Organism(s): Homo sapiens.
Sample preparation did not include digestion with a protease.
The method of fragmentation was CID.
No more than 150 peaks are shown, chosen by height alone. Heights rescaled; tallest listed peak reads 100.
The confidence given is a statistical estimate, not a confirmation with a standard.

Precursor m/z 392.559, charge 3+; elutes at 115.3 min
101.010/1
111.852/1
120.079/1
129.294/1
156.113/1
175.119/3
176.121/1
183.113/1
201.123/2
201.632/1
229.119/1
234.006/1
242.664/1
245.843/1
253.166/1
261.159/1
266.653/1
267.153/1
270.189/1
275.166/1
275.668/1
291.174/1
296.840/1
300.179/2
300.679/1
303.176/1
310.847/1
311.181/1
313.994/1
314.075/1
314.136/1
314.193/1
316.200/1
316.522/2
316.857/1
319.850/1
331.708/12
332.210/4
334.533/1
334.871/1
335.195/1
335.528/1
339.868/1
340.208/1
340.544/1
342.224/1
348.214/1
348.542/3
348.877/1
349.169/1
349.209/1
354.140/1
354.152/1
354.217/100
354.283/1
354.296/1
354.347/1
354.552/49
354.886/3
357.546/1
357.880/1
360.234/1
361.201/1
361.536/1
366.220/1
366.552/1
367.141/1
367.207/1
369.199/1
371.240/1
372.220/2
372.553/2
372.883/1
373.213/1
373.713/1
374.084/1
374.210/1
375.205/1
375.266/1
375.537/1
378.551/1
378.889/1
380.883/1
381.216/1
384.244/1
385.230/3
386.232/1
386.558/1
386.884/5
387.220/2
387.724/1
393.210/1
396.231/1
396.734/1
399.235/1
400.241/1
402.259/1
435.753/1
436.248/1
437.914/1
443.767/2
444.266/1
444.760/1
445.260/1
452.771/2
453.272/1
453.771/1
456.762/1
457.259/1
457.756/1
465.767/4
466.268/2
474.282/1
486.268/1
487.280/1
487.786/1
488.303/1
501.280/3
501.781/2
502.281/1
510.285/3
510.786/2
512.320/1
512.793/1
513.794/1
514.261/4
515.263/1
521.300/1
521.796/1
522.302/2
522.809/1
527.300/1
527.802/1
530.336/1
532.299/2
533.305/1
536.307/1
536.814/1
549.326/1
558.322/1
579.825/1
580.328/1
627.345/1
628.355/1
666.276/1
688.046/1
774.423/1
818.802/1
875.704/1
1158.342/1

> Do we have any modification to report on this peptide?
No, there is none to report.

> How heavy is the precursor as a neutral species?
Evaluating 3 × (m/z − 1.00728) gives 1174.655 Da.

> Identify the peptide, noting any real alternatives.
DLRELFARR [0.99]

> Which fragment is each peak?
120.079 [imm. F], 175.119 [y1], 176.121 [y1+i], 201.123 [a2], 201.632 [y3(2+)], 229.119 [b2], 266.653 [y4-17(2+)], 267.153 [y4-17(2+)+i], 275.166 [y4(2+)], 275.668 [y4(2+)+i], 314.193 [y2-17], 316.522 [y7(3+)], 316.857 [y7(3+)+i], 331.708 [y5(2+)], 332.210 [y5(2+)+i], 354.217 [y8(3+)], 367.207 [b3-18], 384.244 [y3-18], 385.230 [y3-17], 386.232 [y3-17+i], 386.558 [prec-18(3+)], 386.884 [prec-17(3+)], 387.220 [prec-17(3+)+i], 396.231 [y6(2+)], 396.734 [y6(2+)+i], 399.235 [int. LRE], 400.241 [int. LRE+i], 402.259 [y3], 465.767 [y7-17(2+)], 466.268 [y7-17(2+)+i], 474.282 [y7(2+)], 486.268 [a4], 501.280 [b8(2+)], 501.781 [b8(2+)+i], 502.281 [b8(2+)+2i], 512.320 [int. LREL], 514.261 [b4], 515.263 [b4+i], 532.299 [y4-17], 533.305 [y4-17+i], 549.326 [y4], 627.345 [b5]